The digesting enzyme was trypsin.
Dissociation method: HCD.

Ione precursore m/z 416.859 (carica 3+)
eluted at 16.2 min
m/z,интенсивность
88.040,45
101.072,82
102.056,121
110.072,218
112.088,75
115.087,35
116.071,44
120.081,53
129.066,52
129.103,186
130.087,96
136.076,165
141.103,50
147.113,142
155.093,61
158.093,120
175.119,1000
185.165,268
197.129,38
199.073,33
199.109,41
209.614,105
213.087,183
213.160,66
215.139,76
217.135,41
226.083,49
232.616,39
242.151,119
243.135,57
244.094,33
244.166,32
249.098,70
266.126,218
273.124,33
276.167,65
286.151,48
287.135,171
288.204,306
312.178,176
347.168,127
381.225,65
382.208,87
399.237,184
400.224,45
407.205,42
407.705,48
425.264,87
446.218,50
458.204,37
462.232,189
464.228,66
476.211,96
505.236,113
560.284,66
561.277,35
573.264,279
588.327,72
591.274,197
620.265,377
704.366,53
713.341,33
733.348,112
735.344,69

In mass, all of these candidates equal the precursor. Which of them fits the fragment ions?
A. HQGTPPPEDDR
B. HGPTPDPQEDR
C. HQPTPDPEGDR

Answer: C
b and y ions with a match: 2 for A, 1 for B and 9 for C.

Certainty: very high, 99%
What each peak is: y1 (175.119), y5 (573.264), b2 (266.126), H immonium (110.072), y5²⁺ (287.135), y3 (347.168), E immonium (102.056), y1-NH3 (158.093), y4 (476.211), Q immonium (101.072), R-NH3 immonium (112.088), b2-NH3 (249.098), b4 (464.228), b4-H2O (446.218), D immonium (88.040), b4²⁺ (232.616), y4-H2O (458.204), b5 (561.277)